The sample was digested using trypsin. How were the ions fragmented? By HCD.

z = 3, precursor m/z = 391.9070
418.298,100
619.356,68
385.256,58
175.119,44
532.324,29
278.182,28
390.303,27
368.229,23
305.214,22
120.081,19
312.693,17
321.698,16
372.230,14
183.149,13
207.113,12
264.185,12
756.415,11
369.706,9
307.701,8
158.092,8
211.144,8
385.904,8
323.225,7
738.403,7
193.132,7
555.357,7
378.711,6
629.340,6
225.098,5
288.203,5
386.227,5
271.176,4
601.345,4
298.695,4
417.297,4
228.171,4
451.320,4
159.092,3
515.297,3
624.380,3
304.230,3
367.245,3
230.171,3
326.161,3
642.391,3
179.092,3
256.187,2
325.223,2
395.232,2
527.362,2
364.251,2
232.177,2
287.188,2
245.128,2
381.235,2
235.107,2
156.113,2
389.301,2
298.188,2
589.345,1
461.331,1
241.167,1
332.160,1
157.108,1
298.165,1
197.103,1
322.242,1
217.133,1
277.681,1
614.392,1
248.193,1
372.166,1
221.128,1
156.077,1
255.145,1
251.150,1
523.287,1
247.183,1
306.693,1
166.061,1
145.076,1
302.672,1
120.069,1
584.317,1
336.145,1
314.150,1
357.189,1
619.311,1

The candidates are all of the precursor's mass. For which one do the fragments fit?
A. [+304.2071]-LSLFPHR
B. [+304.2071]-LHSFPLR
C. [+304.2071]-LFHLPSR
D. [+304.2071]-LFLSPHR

[+304.2071]-LHSFPLR, option B. b and y ion matches: 4 for A, 14 for B, 4 for C and 4 for D.

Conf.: 0.99
Ion assignments: y1 (175.119); y2 (288.203); y3 (385.256); y3^2 (193.132); y4 (532.324); y5 (619.356); y6 (756.415); y6^2 (378.711); b1 (418.298); b2 (555.357); b2^2 (278.182); b3 (642.391); b3^2 (321.698); b4^2 (395.232); y1-H2O (157.108); y1-NH3 (158.092); y2-NH3 (271.176); y3-H2O (367.245); y3-NH3 (368.229); y4-NH3 (515.297); y5-H2O (601.345); y6-H2O (738.403); y6-H2O^2 (369.706); b3-H2O (624.380); b3-H2O^2 (312.693); a1 (390.303); a2 (527.362); a3 (614.392); p-H2O^3 (385.904); int(PL-CO) (183.149); int(HS-CO) (197.103); int(SF-CO) (207.113); int(PL) (211.144); int(FP-CO) (217.133); int(HS) (225.098); int(SF) (235.107); int(FP) (245.128); int(SFP-H2O) (314.150); int(SFP) (332.160); int(HSF) (372.166); imm(F) (120.081); intact tag (305.214)